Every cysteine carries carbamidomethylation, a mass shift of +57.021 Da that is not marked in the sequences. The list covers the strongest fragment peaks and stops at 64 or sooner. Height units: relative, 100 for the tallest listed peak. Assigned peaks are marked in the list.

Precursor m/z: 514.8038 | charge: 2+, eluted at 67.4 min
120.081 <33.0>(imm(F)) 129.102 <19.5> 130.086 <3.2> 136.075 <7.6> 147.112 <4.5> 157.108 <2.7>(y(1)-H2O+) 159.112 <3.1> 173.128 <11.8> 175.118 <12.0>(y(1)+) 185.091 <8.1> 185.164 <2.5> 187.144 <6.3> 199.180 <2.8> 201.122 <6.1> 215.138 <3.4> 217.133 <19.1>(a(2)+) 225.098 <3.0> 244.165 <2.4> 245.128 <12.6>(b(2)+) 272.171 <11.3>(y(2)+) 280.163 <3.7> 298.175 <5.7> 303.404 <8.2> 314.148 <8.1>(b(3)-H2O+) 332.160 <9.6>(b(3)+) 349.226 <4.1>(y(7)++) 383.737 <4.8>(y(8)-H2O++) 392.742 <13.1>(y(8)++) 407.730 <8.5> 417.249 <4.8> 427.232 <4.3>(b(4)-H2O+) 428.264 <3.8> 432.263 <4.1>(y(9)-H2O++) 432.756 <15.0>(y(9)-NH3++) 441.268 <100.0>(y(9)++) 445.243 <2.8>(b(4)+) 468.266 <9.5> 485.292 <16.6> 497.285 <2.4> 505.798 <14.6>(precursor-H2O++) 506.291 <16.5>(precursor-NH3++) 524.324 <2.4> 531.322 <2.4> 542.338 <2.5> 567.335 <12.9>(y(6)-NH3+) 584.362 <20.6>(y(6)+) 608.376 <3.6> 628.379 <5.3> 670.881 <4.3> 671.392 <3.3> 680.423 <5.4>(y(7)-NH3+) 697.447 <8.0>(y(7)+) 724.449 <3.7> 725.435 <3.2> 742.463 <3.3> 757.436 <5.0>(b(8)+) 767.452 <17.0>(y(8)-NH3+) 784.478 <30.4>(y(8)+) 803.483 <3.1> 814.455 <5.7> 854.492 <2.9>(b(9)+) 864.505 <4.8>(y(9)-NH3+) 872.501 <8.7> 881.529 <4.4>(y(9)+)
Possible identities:
  FPSLAAVAPR (85%)
Modified residues: none
Chemical formula: C48H77N13O12
Calculated mass: 1027.5815 Da

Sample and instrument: Proteins were digested with trypsin. Fragmentation type: HCD.